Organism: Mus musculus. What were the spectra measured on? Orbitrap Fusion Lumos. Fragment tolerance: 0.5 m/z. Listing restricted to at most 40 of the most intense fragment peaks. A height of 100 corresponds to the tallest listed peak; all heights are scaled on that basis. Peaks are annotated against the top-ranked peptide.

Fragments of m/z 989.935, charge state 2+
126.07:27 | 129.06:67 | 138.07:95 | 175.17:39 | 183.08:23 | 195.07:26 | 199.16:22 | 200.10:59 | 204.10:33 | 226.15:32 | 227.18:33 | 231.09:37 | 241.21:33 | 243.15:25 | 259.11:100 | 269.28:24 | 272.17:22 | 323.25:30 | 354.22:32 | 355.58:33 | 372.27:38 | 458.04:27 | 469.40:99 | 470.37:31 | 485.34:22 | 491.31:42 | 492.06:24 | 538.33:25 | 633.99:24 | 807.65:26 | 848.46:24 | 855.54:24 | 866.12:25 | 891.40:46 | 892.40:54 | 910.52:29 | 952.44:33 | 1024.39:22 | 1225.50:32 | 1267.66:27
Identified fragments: nothing assigned
Candidate peptides: unassigned